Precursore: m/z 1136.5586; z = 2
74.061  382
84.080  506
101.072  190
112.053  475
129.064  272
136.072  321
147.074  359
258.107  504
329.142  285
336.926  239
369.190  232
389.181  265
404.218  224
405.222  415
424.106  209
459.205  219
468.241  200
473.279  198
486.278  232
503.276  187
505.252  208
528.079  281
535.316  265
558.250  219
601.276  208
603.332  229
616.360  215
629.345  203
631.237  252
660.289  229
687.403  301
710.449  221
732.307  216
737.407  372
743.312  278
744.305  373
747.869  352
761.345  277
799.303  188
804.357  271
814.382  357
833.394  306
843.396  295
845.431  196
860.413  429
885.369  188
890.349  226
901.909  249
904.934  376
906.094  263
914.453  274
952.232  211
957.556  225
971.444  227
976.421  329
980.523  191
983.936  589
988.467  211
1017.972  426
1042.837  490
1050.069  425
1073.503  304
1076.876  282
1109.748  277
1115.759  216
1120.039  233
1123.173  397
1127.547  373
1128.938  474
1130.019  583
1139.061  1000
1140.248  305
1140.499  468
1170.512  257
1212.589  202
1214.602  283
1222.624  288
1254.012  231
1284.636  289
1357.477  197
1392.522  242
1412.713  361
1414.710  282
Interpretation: QEAFGDLVQASFYEAIVEQK
Posterior probability: 90%
Molecular formula: C103H154N24O34; Theoretical neutral mass: 2271.1059 Da; Mass error: -1.4 ppm; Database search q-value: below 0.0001; From protein: Trigger factor (tig, Q88KJ1); Protein positions: 64-83; Protein's organism: Pseudomonas putida; Order taken from the database: Q1-E2, F4-L7, A10-E14, E18-K20
Peak identities:
404.218	y_3
503.276	y_4
616.360	y_5
687.403	y_6
1284.636	y_11
1412.713	y_12
258.107	b_2
329.142	b_3
761.345	b_7
860.413	b_8
988.467	b_9
747.869	y_13-NH3²⁺
631.237	b_6-NH3
843.396	b_8-NH3
971.444	b_9-NH3
101.072	a_1
1127.547	prec-H2O²⁺
84.080	immonium K-NH3

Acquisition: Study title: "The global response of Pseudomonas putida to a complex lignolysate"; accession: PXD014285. The biological material was derived from Pseudomonas putida KT2440. Pseudomonas putida KT2440 was grown on a lignin-derived liquor from sorghum biomass (BCD liquor) and on a model aromatic compound to compare global protein responses. Proteomics of cell pellets was compared across culture conditions and growth times. Conditions of this sample: strain: KT2440; material: cell pellet; time: 10 hours. Peptides were produced with trypsin as the protease. Recorded on 6550 iFunnel Q-TOF LC/MS.